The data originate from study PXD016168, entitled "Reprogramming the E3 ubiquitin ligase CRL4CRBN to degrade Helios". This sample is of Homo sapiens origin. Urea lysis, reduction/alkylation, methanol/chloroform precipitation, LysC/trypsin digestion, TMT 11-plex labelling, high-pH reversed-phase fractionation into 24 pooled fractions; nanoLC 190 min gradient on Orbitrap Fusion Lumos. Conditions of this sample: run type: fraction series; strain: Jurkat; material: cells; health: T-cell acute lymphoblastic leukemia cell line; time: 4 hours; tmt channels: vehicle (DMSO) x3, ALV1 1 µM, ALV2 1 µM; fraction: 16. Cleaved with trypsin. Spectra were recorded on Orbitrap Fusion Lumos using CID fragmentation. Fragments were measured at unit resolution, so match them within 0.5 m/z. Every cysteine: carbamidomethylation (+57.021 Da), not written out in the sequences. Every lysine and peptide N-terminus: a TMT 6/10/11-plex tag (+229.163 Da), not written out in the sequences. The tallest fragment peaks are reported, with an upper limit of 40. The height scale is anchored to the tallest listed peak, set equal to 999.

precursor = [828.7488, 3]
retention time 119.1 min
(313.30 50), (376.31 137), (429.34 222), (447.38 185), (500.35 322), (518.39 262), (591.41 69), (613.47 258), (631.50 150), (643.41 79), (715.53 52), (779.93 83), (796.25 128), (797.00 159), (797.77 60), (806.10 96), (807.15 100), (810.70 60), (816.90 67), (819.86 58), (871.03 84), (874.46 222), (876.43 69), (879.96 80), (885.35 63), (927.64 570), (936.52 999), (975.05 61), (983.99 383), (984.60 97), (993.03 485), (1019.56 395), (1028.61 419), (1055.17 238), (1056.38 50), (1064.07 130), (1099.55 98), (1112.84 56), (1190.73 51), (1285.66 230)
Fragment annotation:
- y1+, 376.31
- y2+, 447.38
- y3+, 518.39
- y4+, 631.50
- y12++, 806.10
- b6+, 874.46
- b8+, 1099.55
- b9+, 1285.66
- b9++, 643.41
- b12++, 807.15
- b13++, 871.03
- b14++, 927.64
- b15++, 983.99
- b16++, 1019.56
- b17++, 1055.17
- y2-H2O+, 429.34
- y3-H2O+, 500.35
- y4-H2O+, 613.47
- y8-H2O+, 1112.84
- y9-H2O++, 591.41
- y12-H2O++, 797.00
- b15-H2O++, 975.05
Sequences that fit: {"DDANNDPQWS[-18.0106]EEQLIAAK": "55%", "DDANNDPQWSE[-18.0106]EQLIAAK": "35%", "other": "10%"}
The doubt is over which residue is modified.